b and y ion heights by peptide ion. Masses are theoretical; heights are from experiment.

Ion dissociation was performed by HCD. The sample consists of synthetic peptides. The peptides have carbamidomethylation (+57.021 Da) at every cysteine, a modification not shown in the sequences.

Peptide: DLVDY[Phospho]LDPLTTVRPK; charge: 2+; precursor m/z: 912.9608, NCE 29
147.11|2 y1
229.12|22 b2
244.17|10 y2
328.19|7 b3
400.27|10 y3
443.21|8 b4
456.29|2 y8^2+
499.34|2 y4
600.38|17 y5
686.24|30 b5
691.86|8 y11^2+
701.43|14 y6
749.37|14 y12^2+
798.91|17 y13^2+
799.33|6 b6
814.51|5 y7
911.57|100 y8
914.35|17 b7
1026.59|27 y9
1139.68|14 y10
1382.71|7 y11
1497.73|11 y12
1581.76|6 b13
1596.80|2 y13

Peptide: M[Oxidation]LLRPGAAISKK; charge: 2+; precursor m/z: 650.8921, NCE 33
147.11|83 y1
275.21|54 y2
362.24|60 y3
374.21|12 b3
413.73|10 b8^2+
475.32|9 y4
513.79|11 b10^2+
530.31|20 b4
755.42|13 b7
771.47|31 y8
826.46|49 b8
927.57|8 y9
939.54|100 b9
1026.58|67 b10
1154.67|38 b11

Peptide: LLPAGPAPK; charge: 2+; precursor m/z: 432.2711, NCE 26
227.18|9 b2
244.17|3 y2
319.19|100 y7^2+
412.26|1 y4
469.28|10 y5
540.31|9 y6
637.37|52 y7